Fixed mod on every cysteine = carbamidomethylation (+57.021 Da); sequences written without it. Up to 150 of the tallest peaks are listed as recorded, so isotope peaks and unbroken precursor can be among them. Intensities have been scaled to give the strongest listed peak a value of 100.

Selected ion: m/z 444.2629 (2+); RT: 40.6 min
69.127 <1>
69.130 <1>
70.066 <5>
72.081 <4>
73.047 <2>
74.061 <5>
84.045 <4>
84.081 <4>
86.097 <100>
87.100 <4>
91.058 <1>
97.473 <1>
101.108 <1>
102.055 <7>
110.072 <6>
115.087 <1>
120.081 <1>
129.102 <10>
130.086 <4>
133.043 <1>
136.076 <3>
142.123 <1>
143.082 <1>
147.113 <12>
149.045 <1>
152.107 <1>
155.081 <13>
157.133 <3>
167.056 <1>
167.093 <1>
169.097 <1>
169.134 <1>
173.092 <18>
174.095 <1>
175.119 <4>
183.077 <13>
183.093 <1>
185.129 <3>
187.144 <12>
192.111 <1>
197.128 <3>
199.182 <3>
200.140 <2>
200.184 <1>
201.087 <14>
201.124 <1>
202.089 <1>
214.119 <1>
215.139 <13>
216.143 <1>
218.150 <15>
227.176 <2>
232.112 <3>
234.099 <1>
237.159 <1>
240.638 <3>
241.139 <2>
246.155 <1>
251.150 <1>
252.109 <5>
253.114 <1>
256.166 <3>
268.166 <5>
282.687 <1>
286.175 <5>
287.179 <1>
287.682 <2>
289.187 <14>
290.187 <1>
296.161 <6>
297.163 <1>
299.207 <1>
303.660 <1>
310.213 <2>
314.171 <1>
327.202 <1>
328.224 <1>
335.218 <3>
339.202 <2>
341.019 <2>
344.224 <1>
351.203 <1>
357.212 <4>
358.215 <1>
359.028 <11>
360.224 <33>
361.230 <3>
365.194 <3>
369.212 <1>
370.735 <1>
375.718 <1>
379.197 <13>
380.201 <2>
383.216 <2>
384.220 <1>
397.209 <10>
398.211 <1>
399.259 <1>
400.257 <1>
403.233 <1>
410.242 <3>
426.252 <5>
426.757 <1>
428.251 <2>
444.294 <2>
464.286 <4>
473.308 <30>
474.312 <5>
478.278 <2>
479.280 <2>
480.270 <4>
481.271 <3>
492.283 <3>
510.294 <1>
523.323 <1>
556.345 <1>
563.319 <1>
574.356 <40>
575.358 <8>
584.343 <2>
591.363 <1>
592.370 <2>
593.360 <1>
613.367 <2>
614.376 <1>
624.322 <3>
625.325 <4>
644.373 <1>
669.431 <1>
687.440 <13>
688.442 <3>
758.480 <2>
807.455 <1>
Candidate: EALTLAAAK [near certain, 99%]
Mods: none
Chemical formula: C39H70N10O13
Theoretical neutral mass: 886.5124 Da
Precursor mass error: -1.3 ppm
Matched intensity: 74%
Bonds covered: 8 of 8
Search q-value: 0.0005
Assignments: 74.061: immonium T | 84.045: immonium E-H2O | 84.081: immonium K-NH3 | 86.097: immonium L/I | 87.100: immonium L/I isotope | 101.108: immonium K | 102.055: a1 | 115.087: AA-CO internal | 129.102: y1-H2O | 130.086: y1-NH3 | 143.082: AA internal | 147.113: y1 | 157.133: AL-CO internal | 173.092: a2 | 174.095: a2 isotope | 183.077: b2-H2O | 185.129: AL internal | 187.144: LT-CO internal | 197.128: LT-H2O internal | 200.140: y2-H2O | 201.087: b2 | 201.124: y2-NH3 | 202.089: b2 isotope | 214.119: AAA internal | 215.139: LT internal | 216.143: LT internal isotope | 218.150: y2 | 237.159: y5++ | 256.166: LAA internal | 286.175: a3 | 287.179: a3 isotope | 287.682: y6++ | 289.187: y3 | 290.187: y3 isotope | 296.161: b3-H2O | 297.163: b3-H2O isotope | 310.213: LTL-H2O internal | 314.171: b3 | 327.202: LAAA internal | 328.224: LTL internal | 335.218: y7-H2O++ | 344.224: y7++ | 357.212: TLAA internal | 358.215: TLAA internal isotope | 360.224: y4 | 361.230: y4 isotope | 370.735: y8-H2O++ | 397.209: b4-H2O | 398.211: b4-H2O isotope | 399.259: ALTL internal | 473.308: y5 | 474.312: y5 isotope | 510.294: b5-H2O | 556.345: y6-H2O | 574.356: y6 | 575.358: y6 isotope | 669.431: y7-H2O | 687.440: y7 | 688.442: y7 isotope | 758.480: y8

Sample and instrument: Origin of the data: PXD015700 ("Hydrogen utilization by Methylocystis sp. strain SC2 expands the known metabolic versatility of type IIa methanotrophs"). Species: Methylocystis hydrogenophila. Sample details: strain: SC2; material: cells. The digest was prepared with trypsin. Instrument = Q Exactive.